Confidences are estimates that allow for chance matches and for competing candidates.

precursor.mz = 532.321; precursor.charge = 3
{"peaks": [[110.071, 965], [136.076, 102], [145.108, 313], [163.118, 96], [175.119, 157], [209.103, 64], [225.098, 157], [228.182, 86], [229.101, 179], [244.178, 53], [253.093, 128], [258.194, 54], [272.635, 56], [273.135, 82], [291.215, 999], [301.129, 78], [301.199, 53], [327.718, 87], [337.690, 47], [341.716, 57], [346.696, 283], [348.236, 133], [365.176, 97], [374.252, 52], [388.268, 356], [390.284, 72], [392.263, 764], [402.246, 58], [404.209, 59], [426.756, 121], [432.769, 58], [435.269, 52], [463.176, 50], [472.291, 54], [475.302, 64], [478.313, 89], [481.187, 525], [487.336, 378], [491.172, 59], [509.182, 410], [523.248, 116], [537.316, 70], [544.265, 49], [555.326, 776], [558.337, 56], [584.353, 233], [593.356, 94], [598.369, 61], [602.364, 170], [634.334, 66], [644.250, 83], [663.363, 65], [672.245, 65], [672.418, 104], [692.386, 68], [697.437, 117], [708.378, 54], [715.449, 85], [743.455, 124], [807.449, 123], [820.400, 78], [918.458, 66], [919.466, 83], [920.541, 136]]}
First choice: (+144.10)-VLSGTIHAGQPVK(+144.10) 99%
Molecular formula: C66[13C]6H123N19[15N]2O19; Intensity explained: 36%; Bonds covered: 8 of 12; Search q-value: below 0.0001; From protein: 116 kDa U5 small nuclear ribonucleoprotein component (Eftud2, O08810)
Fragment ions: 291.22 y1; 110.07 immonium H; 487.34 y3; 145.11 whole tag; 584.35 b5-H2O; 602.36 b5; 743.46 y6; 426.76 b7++; 697.44 b6-H2O; 672.42 y5; 715.45 b6; 390.28 y2; 598.37 y4-NH3; 244.18 b1

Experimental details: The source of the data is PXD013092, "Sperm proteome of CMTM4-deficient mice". The specimen is from Mus musculus. The sample: material: sperm; itraq mix: Cmtm4 knockout and wild type. Digested with trypsin. Source instrument: Q Exactive.